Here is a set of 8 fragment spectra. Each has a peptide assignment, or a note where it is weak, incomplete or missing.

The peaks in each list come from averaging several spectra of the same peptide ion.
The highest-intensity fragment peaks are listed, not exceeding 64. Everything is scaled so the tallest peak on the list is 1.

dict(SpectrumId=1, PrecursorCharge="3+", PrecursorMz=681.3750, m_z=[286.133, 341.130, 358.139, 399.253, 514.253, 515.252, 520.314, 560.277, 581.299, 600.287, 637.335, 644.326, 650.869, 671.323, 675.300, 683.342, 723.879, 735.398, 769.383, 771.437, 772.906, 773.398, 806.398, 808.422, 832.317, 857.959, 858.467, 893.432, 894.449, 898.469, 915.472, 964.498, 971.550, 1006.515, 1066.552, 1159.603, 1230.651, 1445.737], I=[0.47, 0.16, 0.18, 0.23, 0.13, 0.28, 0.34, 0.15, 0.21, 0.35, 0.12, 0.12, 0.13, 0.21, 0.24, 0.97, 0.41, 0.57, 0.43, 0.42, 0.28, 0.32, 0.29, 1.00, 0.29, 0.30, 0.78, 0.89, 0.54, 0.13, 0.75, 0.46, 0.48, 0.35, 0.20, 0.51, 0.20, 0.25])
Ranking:
1. LVN[+0.9840]VAVSGAAGMISNHLLFK [almost certain]
Labelled peaks:
  286.133 int N[+0.9840]VA
  771.437 y6
  772.906 y15^2+
  773.398 y15^2+ isotope
  808.422 y16^2+
  857.959 y17^2+
  858.467 y7
  915.472 y18^2+
  971.550 y8
  1159.603 y10
  1230.651 y11
  1445.737 y14

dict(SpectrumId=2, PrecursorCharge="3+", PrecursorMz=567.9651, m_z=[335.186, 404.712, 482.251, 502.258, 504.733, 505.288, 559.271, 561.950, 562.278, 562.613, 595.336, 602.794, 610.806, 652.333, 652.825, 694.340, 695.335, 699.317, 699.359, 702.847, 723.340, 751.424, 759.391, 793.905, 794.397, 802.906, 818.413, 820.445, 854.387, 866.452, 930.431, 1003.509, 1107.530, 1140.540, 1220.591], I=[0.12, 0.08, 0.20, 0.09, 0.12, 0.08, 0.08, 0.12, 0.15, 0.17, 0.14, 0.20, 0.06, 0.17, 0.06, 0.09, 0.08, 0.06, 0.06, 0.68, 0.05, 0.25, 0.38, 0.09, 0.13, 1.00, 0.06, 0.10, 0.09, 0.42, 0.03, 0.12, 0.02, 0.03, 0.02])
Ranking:
1. PSITVSNHN[+0.9840]GVLFSTK [almost certain]
Labelled peaks:
  335.186 y3
  482.251 y4
  502.258 y9^2+
  504.733 b10^2+
  559.271 y10^2+
  561.950 precursor-H2O^3+
  562.278 precursor-NH3^3+
  562.613 precursor-NH3^3+ isotope
  595.336 y5
  602.794 y11^2+
  610.806 b12^2+
  652.333 y12^2+
  652.825 y12^2+ isotope
  694.340 y13-NH3^2+
  699.359 b7
  702.847 y13^2+
  751.424 y7
  759.391 y14^2+
  793.905 y15-H2O^2+
  794.397 y15-NH3^2+
  802.906 y15^2+
  818.413 b8-H2O
  866.452 y8
  1003.509 y9
  1107.530 b11
  1220.591 b12

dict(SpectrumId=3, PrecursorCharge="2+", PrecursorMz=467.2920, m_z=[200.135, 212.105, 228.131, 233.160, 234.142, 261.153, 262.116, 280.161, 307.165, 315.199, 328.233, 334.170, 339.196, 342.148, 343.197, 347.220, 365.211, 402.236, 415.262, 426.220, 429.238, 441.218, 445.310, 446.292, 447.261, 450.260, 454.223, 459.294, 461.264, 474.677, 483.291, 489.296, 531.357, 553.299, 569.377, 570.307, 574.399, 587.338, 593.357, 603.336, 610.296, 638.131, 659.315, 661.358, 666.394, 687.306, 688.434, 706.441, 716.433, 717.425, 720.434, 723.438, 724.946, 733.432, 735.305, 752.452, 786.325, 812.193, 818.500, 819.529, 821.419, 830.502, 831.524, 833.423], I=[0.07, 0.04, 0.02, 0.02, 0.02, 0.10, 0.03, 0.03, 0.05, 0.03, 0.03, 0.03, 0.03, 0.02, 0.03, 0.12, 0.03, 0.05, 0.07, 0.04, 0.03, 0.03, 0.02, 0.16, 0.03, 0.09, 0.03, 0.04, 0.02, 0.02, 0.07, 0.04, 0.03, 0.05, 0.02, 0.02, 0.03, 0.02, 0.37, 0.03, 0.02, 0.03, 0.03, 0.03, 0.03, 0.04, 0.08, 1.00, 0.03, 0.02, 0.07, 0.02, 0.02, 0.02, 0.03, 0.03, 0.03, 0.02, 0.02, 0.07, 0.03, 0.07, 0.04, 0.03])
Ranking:
1. NILFVISK [almost certain]
Labelled peaks:
  200.135 a2
  228.131 b2
  233.160 int LF-CO
  234.142 y2
  261.153 int LF
  347.220 y3
  446.292 y4
  447.261 int FVIS
  593.357 y5
  688.434 y6-H2O
  706.441 y6
  819.529 y7

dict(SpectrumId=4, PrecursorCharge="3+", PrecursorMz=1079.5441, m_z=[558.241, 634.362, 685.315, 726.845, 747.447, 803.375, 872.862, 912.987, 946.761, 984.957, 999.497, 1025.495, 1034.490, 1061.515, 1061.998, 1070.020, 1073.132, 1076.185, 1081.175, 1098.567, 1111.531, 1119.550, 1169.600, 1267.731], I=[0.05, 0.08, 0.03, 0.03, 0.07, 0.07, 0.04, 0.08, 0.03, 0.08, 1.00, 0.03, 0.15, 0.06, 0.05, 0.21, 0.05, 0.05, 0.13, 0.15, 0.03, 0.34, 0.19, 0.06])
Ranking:
1. LNIHGIVTVDSAMMLEEDVAVPVSSANEAPK [about even]
Labelled peaks:
  747.447 b7
  803.375 y8
  984.957 b18^2+
  999.497 y10
  1025.495 b19-H2O^2+
  1034.490 b19^2+
  1061.515 b20-NH3^2+
  1070.020 b20^2+
  1098.567 y11
  1119.550 b21^2+
  1169.600 y12

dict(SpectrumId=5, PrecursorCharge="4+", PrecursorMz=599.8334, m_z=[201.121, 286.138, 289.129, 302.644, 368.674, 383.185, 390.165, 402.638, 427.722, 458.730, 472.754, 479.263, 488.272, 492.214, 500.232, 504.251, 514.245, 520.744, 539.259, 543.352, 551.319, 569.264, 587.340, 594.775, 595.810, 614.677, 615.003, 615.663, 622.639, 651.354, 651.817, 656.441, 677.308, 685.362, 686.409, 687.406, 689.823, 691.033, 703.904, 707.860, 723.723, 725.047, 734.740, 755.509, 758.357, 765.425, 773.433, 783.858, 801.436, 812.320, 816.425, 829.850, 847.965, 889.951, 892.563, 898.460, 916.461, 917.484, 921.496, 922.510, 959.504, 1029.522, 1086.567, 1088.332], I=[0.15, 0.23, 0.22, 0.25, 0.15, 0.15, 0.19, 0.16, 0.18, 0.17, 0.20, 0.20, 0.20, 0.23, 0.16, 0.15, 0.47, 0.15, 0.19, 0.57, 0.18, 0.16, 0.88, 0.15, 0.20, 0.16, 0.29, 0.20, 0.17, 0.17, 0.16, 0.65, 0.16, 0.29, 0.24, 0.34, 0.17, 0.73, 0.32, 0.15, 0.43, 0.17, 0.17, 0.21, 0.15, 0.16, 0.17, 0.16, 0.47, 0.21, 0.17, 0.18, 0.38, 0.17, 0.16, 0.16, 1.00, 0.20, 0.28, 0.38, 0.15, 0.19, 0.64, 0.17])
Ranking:
1. NLVEVFC[+57.0215]KGVDKDHVLLLAAR [highly likely]
Labelled peaks:
  543.352 y5
  614.677 y16^3+
  615.003 y16^3+ isotope
  656.441 y6
  703.904 y13^2+
  723.723 y19^3+
  755.509 y7
  847.965 y15^2+
  892.563 y8
  921.496 y16^2+
  1029.522 b9-H2O

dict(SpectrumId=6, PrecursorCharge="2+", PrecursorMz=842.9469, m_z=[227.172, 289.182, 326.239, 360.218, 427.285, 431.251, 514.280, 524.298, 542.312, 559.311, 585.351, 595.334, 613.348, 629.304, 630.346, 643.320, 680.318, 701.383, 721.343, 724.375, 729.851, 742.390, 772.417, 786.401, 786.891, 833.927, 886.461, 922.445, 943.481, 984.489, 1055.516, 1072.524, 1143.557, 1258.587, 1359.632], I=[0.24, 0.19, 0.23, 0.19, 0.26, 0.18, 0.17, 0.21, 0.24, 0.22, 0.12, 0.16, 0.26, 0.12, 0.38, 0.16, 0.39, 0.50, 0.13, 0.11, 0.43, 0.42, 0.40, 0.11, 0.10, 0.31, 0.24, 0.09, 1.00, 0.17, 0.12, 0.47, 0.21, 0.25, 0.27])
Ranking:
1. LLVTN[+0.9840]AEGNAAAQAAAAK [almost certain]
Labelled peaks:
  227.172 b2
  289.182 y3
  326.239 b3
  360.218 y4
  427.285 b4
  431.251 y5
  524.298 b5-H2O
  542.312 b5
  559.311 y6
  585.351 a6
  595.334 b6-H2O
  613.348 b6
  630.346 y7
  680.318 y15^2+
  701.383 y8
  721.343 y16-NH3^2+
  724.375 b7-H2O
  729.851 y16^2+
  742.390 b7
  772.417 y9
  786.401 y17^2+
  786.891 y17^2+ isotope
  833.927 precursor-H2O^2+
  886.461 y10
  943.481 y11
  984.489 b10
  1055.516 b11
  1072.524 y12
  1143.557 y13
  1258.587 y14
  1359.632 y15

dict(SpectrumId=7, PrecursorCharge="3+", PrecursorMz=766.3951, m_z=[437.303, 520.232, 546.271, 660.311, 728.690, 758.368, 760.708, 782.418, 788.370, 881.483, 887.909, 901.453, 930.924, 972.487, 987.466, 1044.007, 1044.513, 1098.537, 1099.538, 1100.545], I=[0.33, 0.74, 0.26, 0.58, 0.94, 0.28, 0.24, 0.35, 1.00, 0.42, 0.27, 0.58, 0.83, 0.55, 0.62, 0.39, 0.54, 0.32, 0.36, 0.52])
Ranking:
1. LPLLSEEVC[+57.0215]GVQALQNFSHR [almost certain]
Labelled peaks:
  437.303 b4
  546.271 y4
  660.311 y5
  728.690 y19^3+
  758.368 y13^2+
  760.708 precursor-NH3^3+
  782.418 b7
  788.370 y6
  881.483 b8
  901.453 y7
  930.924 y16^2+
  972.487 y8
  987.466 y17^2+
  1044.007 y18^2+
  1044.513 y18^2+ isotope
  1098.537 b10
  1099.538 b10 isotope
  1100.545 y9

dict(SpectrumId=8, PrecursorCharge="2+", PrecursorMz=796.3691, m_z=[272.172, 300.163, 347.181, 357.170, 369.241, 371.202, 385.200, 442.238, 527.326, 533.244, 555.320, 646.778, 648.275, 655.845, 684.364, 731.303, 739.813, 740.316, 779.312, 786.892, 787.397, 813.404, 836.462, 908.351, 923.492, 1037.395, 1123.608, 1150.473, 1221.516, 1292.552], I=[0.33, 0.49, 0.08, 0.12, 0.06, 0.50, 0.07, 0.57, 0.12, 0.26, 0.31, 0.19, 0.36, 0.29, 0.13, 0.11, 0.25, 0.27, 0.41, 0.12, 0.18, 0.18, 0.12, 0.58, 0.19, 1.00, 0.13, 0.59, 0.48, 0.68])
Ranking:
1. LWAALEEMDGEEAK [almost certain]
Labelled peaks:
  272.172 a2
  300.163 b2
  347.181 y3
  371.202 b3
  385.200 int AALE
  442.238 b4
  527.326 a5
  533.244 y5
  555.320 b5
  646.778 y12^2+
  648.275 y6
  684.364 b6
  731.303 y13-NH3^2+
  739.813 y13^2+
  740.316 y13^2+ isotope
  779.312 y7
  813.404 b7
  908.351 y8
  1037.395 y9
  1150.473 y10
  1221.516 y11
  1292.552 y12

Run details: organism=Zea mays. Method used for fragmentation: CID.